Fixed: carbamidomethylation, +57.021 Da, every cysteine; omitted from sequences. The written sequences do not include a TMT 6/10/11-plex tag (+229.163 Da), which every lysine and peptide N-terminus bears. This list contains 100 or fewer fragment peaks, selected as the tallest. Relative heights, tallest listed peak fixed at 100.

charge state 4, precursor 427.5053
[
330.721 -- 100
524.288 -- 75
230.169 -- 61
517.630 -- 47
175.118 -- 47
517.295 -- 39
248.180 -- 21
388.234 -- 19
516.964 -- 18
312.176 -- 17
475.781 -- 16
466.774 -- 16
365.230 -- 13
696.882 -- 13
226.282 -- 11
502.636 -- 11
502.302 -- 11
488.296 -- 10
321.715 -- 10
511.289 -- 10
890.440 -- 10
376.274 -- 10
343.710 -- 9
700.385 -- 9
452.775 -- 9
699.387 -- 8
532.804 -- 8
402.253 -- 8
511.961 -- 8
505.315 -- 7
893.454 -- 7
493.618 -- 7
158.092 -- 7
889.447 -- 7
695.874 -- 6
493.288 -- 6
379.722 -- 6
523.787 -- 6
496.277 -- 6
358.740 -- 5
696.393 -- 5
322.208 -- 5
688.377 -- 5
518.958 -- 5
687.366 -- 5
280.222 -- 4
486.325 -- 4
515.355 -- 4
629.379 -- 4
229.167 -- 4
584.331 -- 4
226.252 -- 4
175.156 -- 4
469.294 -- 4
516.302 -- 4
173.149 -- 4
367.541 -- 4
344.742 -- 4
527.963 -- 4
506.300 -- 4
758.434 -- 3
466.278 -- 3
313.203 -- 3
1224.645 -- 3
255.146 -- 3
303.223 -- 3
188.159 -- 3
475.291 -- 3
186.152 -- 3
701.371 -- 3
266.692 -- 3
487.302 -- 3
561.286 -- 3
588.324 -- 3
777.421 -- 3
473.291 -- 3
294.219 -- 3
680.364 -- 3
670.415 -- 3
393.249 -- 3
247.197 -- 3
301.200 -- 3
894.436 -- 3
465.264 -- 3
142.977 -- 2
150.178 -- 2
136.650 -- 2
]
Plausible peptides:
- KESEDQKR, probability 0.99
Formula: C64[13C]12H130N17[15N]3O23
Taxon: Homo sapiens
Measured neutral mass: 1705.992 Da
Residues whose order the peaks leave open: none
Fragment ions: 330.721 = y3++, 524.288 = b5++, 230.169 = intact tag, 175.118 = y1, 388.234 = y4++, 466.774 = b4++, 402.253 = b3++, 158.092 = y1-NH3, 379.722 = y4-NH3++, 496.277 = y6++, 358.740 = b2++, 322.208 = y3-NH3++, 515.355 = y2-NH3, 758.434 = y4-NH3, 266.692 = y2++, 588.324 = b6++, 294.219 = b1++, 393.249 = b3-H2O++

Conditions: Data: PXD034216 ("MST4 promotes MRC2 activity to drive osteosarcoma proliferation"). The biological source of the sample is Homo sapiens. Sample conditions: strain: SaOS-2; material: osteosarcoma cells; tmt mix: MST4 overexpression and empty vector control, three replicates each. Protease: trypsin. Spectra were recorded on Orbitrap Fusion using HCD fragmentation.